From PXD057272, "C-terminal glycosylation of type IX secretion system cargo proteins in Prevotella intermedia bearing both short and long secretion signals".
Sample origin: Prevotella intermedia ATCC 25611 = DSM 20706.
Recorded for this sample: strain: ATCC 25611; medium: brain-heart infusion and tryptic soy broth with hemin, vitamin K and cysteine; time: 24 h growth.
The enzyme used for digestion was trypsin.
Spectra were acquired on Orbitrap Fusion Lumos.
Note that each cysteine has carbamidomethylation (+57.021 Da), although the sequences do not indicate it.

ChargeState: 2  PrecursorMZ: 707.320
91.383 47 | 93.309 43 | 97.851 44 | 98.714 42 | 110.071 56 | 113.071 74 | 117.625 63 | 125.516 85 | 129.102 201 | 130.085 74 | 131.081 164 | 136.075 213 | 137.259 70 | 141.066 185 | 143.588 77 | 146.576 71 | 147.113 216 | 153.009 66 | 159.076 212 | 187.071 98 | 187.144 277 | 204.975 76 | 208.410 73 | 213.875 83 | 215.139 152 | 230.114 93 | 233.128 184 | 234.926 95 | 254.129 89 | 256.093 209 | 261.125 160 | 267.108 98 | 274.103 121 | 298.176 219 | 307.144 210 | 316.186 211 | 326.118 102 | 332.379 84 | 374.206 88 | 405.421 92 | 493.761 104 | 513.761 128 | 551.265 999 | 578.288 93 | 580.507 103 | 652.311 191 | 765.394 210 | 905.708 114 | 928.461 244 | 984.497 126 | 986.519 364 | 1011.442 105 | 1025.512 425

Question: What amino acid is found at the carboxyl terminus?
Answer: The residue is lysine (K).

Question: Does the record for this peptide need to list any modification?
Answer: No reportable modification.

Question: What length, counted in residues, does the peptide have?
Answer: A total of 12 residues.

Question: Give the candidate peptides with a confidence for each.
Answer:
- GTDDPYLTPFCK (0.99)

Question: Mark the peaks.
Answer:
m/z 129.102: y1-H2O+
m/z 130.085: y1-NH3+
m/z 131.081: a2+
m/z 136.075: imm(Y)
m/z 141.066: b2-H2O+
m/z 147.113: y1+
m/z 159.076: b2+
m/z 187.144: internal LT-CO
m/z 215.139: internal LT
m/z 233.128: internal PY-CO
m/z 256.093: b3-H2O+
m/z 261.125: internal PY
m/z 274.103: b3+
m/z 307.144: y2+
m/z 374.206: internal PYL
m/z 551.265: y4+
m/z 652.311: y5+
m/z 765.394: y6+
m/z 928.461: y7+
m/z 1025.512: y8+

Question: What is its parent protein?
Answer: Hemin-binding protein (CTM58_03705, A0A2M8TTK8), residues 503 to 514 (other genes whose proteins hold it: 13).

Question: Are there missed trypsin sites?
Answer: None were missed.

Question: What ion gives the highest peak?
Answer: m/z 551.265 corresponds to y4+, i.e. the last 4 residues (PFCK), charge 1+.

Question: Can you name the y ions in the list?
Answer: y1, y2, y4, y5, y6, y7 and y8.